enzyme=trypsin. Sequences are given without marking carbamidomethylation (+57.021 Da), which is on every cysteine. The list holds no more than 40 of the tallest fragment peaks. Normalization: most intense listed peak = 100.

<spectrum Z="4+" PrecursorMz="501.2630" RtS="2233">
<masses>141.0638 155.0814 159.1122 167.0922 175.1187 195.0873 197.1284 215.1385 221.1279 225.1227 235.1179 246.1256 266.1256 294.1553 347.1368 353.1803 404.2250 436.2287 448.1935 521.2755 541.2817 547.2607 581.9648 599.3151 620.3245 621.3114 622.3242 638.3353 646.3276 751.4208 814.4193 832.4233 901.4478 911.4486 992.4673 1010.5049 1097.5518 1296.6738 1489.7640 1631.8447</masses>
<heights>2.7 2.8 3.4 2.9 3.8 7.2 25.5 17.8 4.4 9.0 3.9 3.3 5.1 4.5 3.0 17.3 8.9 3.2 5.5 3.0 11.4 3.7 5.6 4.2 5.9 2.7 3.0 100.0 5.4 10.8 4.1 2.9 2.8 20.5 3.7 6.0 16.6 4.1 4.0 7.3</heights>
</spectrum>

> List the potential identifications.
ELQAAGHVVSVCLPHTQR
Confidence: confident, 99%

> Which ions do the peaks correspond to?
167.0922 int(GH-CO) | 175.1187 y1 | 195.0873 int(GH) | 215.1385 a2 | 225.1227 b2-H2O | 235.1179 int(PH) | 266.1256 int(AGH) | 294.1553 int(GHV) | 347.1368 int(SVC) | 353.1803 b3-H2O | 404.2250 y3 | 541.2817 y4 | 620.3245 y5-H2O | 621.3114 y5-NH3 | 638.3353 y5 | 751.4208 y6 | 911.4486 y7 | 1097.5518 y9 | 1489.7640 y13 | 1631.8447 y15

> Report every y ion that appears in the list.
y1, y3, y4, y5, y6, y7, y9, y13 and y15.

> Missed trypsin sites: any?
None.